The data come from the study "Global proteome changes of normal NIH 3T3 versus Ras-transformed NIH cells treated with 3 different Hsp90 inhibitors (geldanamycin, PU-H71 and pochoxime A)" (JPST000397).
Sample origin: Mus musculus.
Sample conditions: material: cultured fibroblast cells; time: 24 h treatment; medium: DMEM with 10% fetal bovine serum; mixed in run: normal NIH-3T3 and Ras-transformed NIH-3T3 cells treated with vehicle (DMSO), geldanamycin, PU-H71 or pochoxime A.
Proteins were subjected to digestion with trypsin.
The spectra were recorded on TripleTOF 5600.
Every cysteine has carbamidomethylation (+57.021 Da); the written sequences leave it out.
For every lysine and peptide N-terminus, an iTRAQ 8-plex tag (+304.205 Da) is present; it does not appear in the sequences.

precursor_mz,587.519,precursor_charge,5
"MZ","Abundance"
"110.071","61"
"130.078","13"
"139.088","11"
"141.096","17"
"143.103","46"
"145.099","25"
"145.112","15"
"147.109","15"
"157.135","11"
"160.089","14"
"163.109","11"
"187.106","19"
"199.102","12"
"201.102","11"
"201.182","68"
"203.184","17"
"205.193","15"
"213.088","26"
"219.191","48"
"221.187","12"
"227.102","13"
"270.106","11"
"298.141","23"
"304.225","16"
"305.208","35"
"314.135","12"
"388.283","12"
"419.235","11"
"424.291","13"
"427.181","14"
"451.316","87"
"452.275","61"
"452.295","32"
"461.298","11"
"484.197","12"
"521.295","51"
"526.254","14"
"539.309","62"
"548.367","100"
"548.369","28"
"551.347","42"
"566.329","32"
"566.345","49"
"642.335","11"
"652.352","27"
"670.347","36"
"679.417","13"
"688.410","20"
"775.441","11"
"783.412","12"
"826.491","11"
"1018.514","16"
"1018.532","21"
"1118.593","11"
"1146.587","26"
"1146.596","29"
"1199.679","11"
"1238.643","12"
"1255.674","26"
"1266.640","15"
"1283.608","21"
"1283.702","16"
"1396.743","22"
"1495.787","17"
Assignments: 451.316 y1; 110.071 immonium H; 452.275 b1; 566.345 y2; 551.347 b2; 1146.587 b7; 298.141 internal-PEA; 1396.743 b9; 1018.532 b6; 688.410 b3; 1495.787 b10; 1266.640 b8-NH3; 526.254 internal-PEALD; 424.291 a1; 679.417 y3; 783.412 b11-NH3 2+; 314.135 internal-SPE; 826.491 y4; 642.335 b8 2+; 1118.593 a7; 775.441 b4
ID: FVHSENQHLVSPEALDFLDK, probability 99%
Modified residues: only the fixed ones | Elemental formula: C119[13C]14H205N33[15N]2O39 | Calculated monoisotopic mass: 2932.5544 Da | Matched intensity: 35% | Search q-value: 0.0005 | Precursor neutral mass: 2932.559 Da | Stretches of unproven order: E5-N6, S11-D16